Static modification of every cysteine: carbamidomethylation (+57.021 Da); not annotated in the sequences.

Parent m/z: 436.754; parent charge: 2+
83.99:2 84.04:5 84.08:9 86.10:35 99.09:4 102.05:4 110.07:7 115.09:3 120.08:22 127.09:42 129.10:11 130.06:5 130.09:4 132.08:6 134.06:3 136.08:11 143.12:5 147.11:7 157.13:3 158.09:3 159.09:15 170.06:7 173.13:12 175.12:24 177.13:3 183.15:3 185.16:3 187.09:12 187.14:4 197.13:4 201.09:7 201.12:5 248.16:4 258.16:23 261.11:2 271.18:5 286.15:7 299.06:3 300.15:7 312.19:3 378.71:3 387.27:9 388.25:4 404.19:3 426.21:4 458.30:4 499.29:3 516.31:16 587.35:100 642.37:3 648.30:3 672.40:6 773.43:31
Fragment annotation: y1 +R (175.12), y3 +VL (387.27), y4 +E (516.31), y5 +A (587.35), y6 +W (773.43), b2 +VW (286.15), y1-NH3 (158.09), y2-NH3 (271.18), y4-NH3 (499.29), y6-NH3++ (378.71), a2 (258.16), internal-AE (201.09), internal-AEV (300.15), E-H2O immonium (84.04), L/I immonium (86.10), E immonium (102.05), W immonium (159.09)
Sequence: VWAEVLR, 99%
Modified residues: none
Molecular formula: C41H65N11O10
Theoretical neutral mass: 871.4916 Da
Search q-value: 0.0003
From protein: phosphatidylserine decarboxylase (TGME49_269920, S8F4I9)
Observed mass: 871.493 Da
Residues whose order the peaks leave open: V5-L6

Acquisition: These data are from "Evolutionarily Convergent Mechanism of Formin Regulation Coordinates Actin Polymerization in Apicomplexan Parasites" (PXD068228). Sample species: Toxoplasma gondii ME49. The protease used was trypsin. What were the spectra measured on? Orbitrap Eclipse.